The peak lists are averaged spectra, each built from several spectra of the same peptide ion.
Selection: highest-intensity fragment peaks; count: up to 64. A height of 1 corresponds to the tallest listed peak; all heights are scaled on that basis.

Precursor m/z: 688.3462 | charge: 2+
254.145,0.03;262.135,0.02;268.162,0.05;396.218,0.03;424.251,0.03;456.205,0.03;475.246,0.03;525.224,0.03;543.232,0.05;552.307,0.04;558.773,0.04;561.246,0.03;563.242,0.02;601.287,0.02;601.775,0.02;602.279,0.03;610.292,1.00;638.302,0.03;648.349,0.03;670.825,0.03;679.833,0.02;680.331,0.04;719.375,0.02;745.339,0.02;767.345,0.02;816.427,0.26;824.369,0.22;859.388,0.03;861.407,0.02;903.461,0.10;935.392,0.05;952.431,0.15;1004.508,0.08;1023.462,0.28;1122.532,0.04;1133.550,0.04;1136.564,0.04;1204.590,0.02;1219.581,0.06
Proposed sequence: GVPVAQGEYNVDK 0.99
PTMs: none; Chemical formula: C60H94N16O21; Calculated mass: 1374.6779 Da; Bond coverage: 9 of 12
Fragment annotation:
254.145,0.03 "b(3)";262.135,0.02 "y(2)";268.162,0.05 "internal-PVA";396.218,0.03 "internal-PVAQ";424.251,0.03 "b(5)";456.205,0.03 "?";475.246,0.03 "y(4)";525.224,0.03 "?";543.232,0.05 "?";552.307,0.04 "b(6)";558.773,0.04 "?";561.246,0.03 "?";563.242,0.02 "?";601.287,0.02 "y(11)-H2O 2+";601.775,0.02 "y(11)-NH3 2+";602.279,0.03 "y(11)-NH3 2+ isotope";610.292,1.00 "y(11) 2+";638.302,0.03 "y(5)";648.349,0.03 "?";670.825,0.03 "?";679.833,0.02 "precursor-NH3 2+";680.331,0.04 "?";719.375,0.02 "?";745.339,0.02 "?";767.345,0.02 "y(6)";816.427,0.26 "?";824.369,0.22 "y(7)";859.388,0.03 "?";861.407,0.02 "?";903.461,0.10 "?";935.392,0.05 "y(8)-NH3";952.431,0.15 "y(8)";1004.508,0.08 "?";1023.462,0.28 "y(9)";1122.532,0.04 "y(10)";1133.550,0.04 "?";1136.564,0.04 "?";1204.590,0.02 "?";1219.581,0.06 "y(11)"

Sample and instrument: Organism: Zea mays. Fragmented by CID.